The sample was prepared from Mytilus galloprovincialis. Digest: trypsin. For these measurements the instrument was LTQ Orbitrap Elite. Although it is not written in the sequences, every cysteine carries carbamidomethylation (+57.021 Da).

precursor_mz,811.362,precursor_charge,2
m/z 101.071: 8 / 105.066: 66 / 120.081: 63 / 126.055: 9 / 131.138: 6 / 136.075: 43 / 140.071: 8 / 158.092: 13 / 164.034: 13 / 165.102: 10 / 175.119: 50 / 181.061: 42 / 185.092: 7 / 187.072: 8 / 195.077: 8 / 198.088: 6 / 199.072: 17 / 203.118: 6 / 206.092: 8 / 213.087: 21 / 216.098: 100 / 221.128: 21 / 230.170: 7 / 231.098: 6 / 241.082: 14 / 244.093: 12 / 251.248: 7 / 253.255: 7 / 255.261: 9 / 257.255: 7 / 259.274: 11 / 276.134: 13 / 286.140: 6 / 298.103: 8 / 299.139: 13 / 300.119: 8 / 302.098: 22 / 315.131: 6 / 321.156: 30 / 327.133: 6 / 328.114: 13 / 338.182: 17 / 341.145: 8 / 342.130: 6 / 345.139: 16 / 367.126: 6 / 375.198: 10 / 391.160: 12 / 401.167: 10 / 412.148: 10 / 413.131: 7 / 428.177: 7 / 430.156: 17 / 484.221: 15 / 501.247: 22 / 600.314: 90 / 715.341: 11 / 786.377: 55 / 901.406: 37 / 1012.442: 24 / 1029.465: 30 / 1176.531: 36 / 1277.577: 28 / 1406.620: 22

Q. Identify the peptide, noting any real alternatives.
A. SQETFQDADVYYR [very strong, 99%]

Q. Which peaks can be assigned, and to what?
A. 175.12 y1, 338.18 y2, 501.25 y3, 600.31 y4, 715.34 y5, 786.38 y6, 901.41 y7, 1029.47 y8, 1176.53 y9, 1277.58 y10, 1406.62 y11, 216.10 b2, 345.14 b3, 158.09 y1-NH3, 321.16 y2-NH3, 484.22 y3-NH3, 1012.44 y8-NH3, 198.09 b2-H2O, 199.07 b2-NH3, 327.13 b3-H2O, 328.11 b3-NH3, 428.18 b4-H2O, 187.07 int DA, 213.09 int ET-H2O, 231.10 int ET, 244.09 int QD, 276.13 int FQ, 286.14 int ADV, 302.10 int DAD, 315.13 int QDA, 391.16 int FQD, 401.17 int DADV, 430.16 int QDAD, 101.07 imm. Q, 120.08 imm. F, 136.08 imm. Y